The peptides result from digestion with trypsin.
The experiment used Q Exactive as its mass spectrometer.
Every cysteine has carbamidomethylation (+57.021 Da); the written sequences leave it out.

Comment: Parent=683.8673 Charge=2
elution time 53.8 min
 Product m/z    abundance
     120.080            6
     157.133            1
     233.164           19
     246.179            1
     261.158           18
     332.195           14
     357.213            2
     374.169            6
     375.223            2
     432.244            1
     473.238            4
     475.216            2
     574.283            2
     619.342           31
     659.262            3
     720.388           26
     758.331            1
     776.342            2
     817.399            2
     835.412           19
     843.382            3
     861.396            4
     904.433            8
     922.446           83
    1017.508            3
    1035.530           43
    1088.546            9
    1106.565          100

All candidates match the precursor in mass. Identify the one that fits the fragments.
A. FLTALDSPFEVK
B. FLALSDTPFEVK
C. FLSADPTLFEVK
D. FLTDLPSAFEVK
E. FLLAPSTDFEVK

Candidate B. The number of matched b and y ions is 5 for A, 10 for B, 4 for C, 4 for D and 5 for E.

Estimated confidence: 99%
Peak annotations:
120.080,imm F
233.164,a2+
246.179,y2+
261.158,b2+
332.195,b3+
357.213,y3-H2O+
374.169,int PFE
375.223,y3+
473.238,int PFEV
475.216,int TPFE
619.342,y5+
720.388,y6+
817.399,y7-H2O+
835.412,y7+
904.433,y8-H2O+
922.446,y8+
1035.530,y9+
1088.546,y10-H2O+
1106.565,y10+